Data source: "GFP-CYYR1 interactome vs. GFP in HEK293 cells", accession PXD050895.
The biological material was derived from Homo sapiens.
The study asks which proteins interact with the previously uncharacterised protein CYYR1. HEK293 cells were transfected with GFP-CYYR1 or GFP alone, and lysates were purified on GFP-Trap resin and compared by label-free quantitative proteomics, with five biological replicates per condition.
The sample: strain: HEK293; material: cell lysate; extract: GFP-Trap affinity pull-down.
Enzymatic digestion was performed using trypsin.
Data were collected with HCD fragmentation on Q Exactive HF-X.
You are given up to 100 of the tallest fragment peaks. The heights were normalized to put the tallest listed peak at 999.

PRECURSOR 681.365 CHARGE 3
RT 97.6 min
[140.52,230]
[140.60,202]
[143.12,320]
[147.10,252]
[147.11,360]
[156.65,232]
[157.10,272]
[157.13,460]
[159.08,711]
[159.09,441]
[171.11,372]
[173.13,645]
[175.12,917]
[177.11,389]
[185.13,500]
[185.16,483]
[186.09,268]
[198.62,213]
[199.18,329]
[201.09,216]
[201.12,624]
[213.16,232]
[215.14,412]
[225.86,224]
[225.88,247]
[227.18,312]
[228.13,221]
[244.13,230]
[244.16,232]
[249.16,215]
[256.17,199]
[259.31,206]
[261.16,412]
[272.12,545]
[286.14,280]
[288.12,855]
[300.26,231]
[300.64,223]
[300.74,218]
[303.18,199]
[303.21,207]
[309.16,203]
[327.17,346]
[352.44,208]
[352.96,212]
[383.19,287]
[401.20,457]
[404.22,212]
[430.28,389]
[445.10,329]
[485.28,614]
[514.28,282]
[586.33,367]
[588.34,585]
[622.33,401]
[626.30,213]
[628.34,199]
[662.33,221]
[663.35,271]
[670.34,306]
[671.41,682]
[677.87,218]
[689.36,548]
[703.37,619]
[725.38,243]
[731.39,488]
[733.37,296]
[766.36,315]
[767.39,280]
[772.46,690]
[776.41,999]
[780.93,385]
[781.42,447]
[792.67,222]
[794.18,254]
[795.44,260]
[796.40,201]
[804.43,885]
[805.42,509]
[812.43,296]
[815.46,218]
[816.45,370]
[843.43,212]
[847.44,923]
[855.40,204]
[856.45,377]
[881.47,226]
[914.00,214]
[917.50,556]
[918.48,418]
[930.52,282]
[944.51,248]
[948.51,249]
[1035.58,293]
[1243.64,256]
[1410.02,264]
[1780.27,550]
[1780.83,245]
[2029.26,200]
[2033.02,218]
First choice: SAELLGLDPTQLTDALTQR, 99%
Modifications: none | Formula: C87H148N24O32 | Share of listed intensity explained: 24% | Precursor neutral mass: 2041.073 Da | Order taken from the database: S1-A2, G6-D8, P9-Q11, A15-L16
Fragment matches: 175.12 y1, 804.43 y7, 288.12 b3, 159.08 b2, 703.37 y6, 588.34 y5, 917.50 y8, 401.20 b4, 781.42 b8-H2O, 622.33 y11(2+), 327.17 internal PTQ, 812.43 y15-H2O(2+), 383.19 b4-H2O, 514.28 b5, 1243.64 y11, 404.22 y3, 309.16 internal PTQ-H2O, 303.18 y2